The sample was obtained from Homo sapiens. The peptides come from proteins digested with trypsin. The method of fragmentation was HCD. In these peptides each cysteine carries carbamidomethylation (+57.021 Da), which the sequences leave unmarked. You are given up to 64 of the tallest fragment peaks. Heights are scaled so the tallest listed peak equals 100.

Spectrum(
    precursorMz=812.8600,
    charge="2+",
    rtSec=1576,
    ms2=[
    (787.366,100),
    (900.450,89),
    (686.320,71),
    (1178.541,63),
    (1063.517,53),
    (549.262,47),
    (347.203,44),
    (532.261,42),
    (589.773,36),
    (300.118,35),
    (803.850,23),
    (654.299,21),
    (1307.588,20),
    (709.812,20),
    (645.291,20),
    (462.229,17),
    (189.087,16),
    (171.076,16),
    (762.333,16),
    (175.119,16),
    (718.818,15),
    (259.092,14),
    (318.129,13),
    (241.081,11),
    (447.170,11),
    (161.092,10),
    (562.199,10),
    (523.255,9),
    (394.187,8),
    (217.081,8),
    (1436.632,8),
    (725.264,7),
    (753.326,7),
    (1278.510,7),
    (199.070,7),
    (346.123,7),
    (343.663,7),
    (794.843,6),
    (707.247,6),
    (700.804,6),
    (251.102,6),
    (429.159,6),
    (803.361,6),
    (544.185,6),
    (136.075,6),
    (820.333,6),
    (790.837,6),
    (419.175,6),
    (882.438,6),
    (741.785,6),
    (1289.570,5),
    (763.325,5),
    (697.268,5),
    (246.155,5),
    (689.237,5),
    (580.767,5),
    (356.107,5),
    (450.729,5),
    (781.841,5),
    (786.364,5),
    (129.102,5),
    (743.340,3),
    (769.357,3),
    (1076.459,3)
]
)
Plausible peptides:
  TSEEN[Deamidated]YLTHSDTAR, 99%
Mods: deamidation on N5
Elemental formula: C66H101N19O29
Precursor error: +2.6 ppm
Share of listed intensity explained: 93%
Bond coverage: 13 of 13
From protein: tRNA (adenine(37)-N6)-methyltransferase (TRMO, Q9BU70)
Position in protein: 226-239
Species: Homo sapiens
Order taken from the database: none
Peaks accounted for:
m/z 136.075: imm. Y
m/z 161.092: a2
m/z 171.076: b2-H2O
m/z 175.119: y1
m/z 189.087: b2
m/z 199.070: internal-SE-H2O
m/z 217.081: internal-SE
m/z 241.081: internal-EE-H2O
m/z 246.155: y2
m/z 259.092: internal-EE
m/z 300.118: b3-H2O
m/z 318.129: b3
m/z 346.123: internal-SEE
m/z 347.203: y3
m/z 394.187: y7^2+
m/z 419.175: a4
m/z 429.159: b4-H2O
m/z 447.170: b4
m/z 450.729: y8^2+
m/z 462.229: y4
m/z 523.255: y9-H2O^2+
m/z 532.261: y9^2+
m/z 544.185: b5-H2O
m/z 549.262: y5
m/z 562.199: b5
m/z 580.767: y10-H2O^2+
m/z 589.773: y10^2+
m/z 645.291: y11-H2O^2+
m/z 654.299: y11^2+
m/z 686.320: y6
m/z 697.268: a6
m/z 707.247: b6-H2O
m/z 709.812: y12-H2O^2+
m/z 718.818: y12^2+
m/z 725.264: b6
m/z 753.326: y13-H2O^2+
m/z 762.333: y13^2+
m/z 769.357: y7-H2O
m/z 787.366: y7
m/z 803.850: parent-H2O^2+
m/z 820.333: b7-H2O
m/z 882.438: y8-H2O
m/z 900.450: y8
m/z 1063.517: y9
m/z 1076.459: b9
m/z 1178.541: y10
m/z 1278.510: b11
m/z 1289.570: y11-H2O
m/z 1307.588: y11
m/z 1436.632: y12